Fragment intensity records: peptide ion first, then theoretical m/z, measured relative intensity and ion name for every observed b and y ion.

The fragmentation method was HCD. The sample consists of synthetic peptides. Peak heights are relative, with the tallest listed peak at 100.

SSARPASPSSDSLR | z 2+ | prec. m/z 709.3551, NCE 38
175.071 | 12 "b(2)+"
175.119 | 56 "y(1)+"
246.108 | 3 "b(3)+"
288.203 | 5 "y(2)+"
375.235 | 89 "y(3)+"
377.696 | 2 "b(8)++"
381.193 | 1 "y(7)++"
402.210 | 47 "b(4)+"
421.212 | 1 "b(9)++"
424.709 | 2 "y(8)++"
490.262 | 2 "y(4)+"
499.262 | 1 "b(5)+"
508.754 | 9 "y(10)++"
522.241 | 2 "b(11)++"
565.757 | 2 "b(12)++"
570.299 | 6 "b(6)+"
577.294 | 3 "y(5)+"
586.805 | 3 "y(11)++"
622.323 | 5 "y(12)++"
657.331 | 21 "b(7)+"
664.326 | 2 "y(6)+"
761.379 | 30 "y(7)+"
841.416 | 6 "b(9)+"
848.411 | 16 "y(8)+"
919.448 | 10 "y(9)+"
928.448 | 5 "b(10)+"
1016.501 | 100 "y(10)+"
1043.475 | 61 "b(11)+"
1130.507 | 15 "b(12)+"
1243.591 | 7 "b(13)+"

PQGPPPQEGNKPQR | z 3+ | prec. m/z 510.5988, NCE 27
226.119 | 37 "b(2)+"
283.140 | 7 "b(3)+"
350.198 | 7 "y(6)++"
400.230 | 15 "y(3)+"
477.246 | 4 "b(5)+"
575.802 | 28 "y(10)++"
624.328 | 23 "y(11)++"
652.839 | 100 "y(12)++"
699.390 | 8 "y(6)+"
702.357 | 4 "b(7)+"
716.868 | 9 "y(13)++"
828.432 | 10 "y(7)+"
1053.544 | 11 "y(9)+"
1150.596 | 7 "y(10)+"

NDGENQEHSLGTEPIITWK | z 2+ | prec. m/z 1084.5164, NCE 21
333.192 | 21 "y(2)+"
434.240 | 47 "y(3)+"
547.324 | 19 "y(4)+"
658.243 | 5 "b(6)+"
706.290 | 5 "b(13)++"
757.461 | 45 "y(6)+"
787.285 | 10 "b(7)+"
811.358 | 5 "b(15)++"
867.900 | 7 "b(16)++"
876.949 | 15 "y(15)++"
886.503 | 6 "y(7)+"
918.424 | 12 "b(17)++"
924.344 | 26 "b(8)+"
969.981 | 100 "y(17)++"
987.551 | 7 "y(8)+"
1027.495 | 9 "y(18)++"
1044.572 | 36 "y(9)+"
1124.460 | 26 "b(10)+"
1157.656 | 10 "y(10)+"
1181.482 | 7 "b(11)+"
1244.688 | 15 "y(11)+"
1282.529 | 5 "b(12)+"
1381.747 | 11 "y(12)+"
1411.572 | 40 "b(13)+"
1510.790 | 10 "y(13)+"
1621.709 | 10 "b(15)+"
1835.841 | 7 "b(17)+"

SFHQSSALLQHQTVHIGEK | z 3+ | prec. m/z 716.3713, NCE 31
147.113 | 37 "y(1)+"
276.155 | 8 "y(2)+"
333.177 | 70 "y(3)+"
372.167 | 78 "b(3)+"
446.261 | 34 "y(4)+"
500.225 | 27 "b(4)+"
524.780 | 45 "y(9)++"
583.320 | 51 "y(5)+"
682.388 | 14 "y(6)+"
682.839 | 10 "b(12)++"
733.363 | 14 "b(13)++"
737.412 | 24 "y(13)++"
745.326 | 28 "b(7)+"
780.928 | 12 "y(14)++"
782.897 | 7 "b(14)++"
783.436 | 46 "y(7)+"
824.444 | 100 "y(15)++"
851.426 | 25 "b(15)++"
858.410 | 37 "b(8)+"
888.474 | 79 "y(16)++"
911.495 | 48 "y(8)+"
957.003 | 39 "y(17)++"
971.495 | 15 "b(9)+"
1048.553 | 73 "y(9)+"
1099.553 | 14 "b(10)+"
1176.612 | 14 "y(10)+"

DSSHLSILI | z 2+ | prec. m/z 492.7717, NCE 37
132.102 | 85 "y(1)+"
203.066 | 2 "b(2)+"
245.186 | 28 "y(2)+"
314.140 | 3 "b(6)++"
427.157 | 63 "b(4)+"
540.241 | 69 "b(5)+"
627.273 | 100 "b(6)+"
740.357 | 28 "b(7)+"
853.441 | 5 "b(8)+"

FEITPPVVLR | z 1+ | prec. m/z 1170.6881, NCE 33
175.119 | 69 "y(1)+"
277.118 | 26 "b(2)+"
387.271 | 9 "y(3)+"
390.202 | 11 "b(3)+"
491.250 | 22 "b(4)+"
680.445 | 100 "y(6)+"
781.493 | 11 "y(7)+"
784.424 | 15 "b(7)+"
883.492 | 17 "b(8)+"
894.577 | 95 "y(8)+"
996.576 | 12 "b(9)+"

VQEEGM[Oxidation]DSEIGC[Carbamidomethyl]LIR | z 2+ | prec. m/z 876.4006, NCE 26
175.119 | 28 "y(1)+"
228.134 | 77 "b(2)+"
288.203 | 15 "y(2)+"
357.177 | 36 "b(3)+"
401.287 | 17 "y(3)+"
486.219 | 19 "b(4)+"
543.241 | 4 "b(5)+"
561.318 | 14 "y(4)+"
605.284 | 1 "y(10)++"
618.339 | 100 "y(5)+"
633.794 | 6 "y(11)++"
690.276 | 6 "b(6)+"
698.316 | 4 "y(12)++"
731.423 | 42 "y(6)+"
762.837 | 24 "y(13)++"
805.303 | 9 "b(7)+"
826.866 | 26 "y(14)++"
860.466 | 21 "y(7)+"
892.335 | 4 "b(8)+"
947.498 | 38 "y(8)+"
1021.378 | 10 "b(9)+"
1062.525 | 39 "y(9)+"
1134.462 | 12 "b(10)+"
1191.483 | 3 "b(11)+"
1209.560 | 15 "y(10)+"
1266.582 | 53 "y(11)+"
1351.514 | 1 "b(12)+"
1395.624 | 27 "y(12)+"
1524.667 | 34 "y(13)+"
1577.682 | 3 "b(14)+"

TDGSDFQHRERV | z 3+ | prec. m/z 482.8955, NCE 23
217.082 | 16 "b(2)+"
274.103 | 1 "b(3)+"
274.187 | 1 "y(2)+"
348.699 | 1 "y(5)++"
361.135 | 1 "b(4)+"
412.728 | 1 "y(6)++"
476.162 | 1 "b(5)+"
486.262 | 7 "y(7)++"
543.776 | 7 "y(8)++"
587.292 | 8 "y(9)++"
615.802 | 100 "y(10)++"
665.300 | 1 "b(11)++"
673.316 | 37 "y(11)++"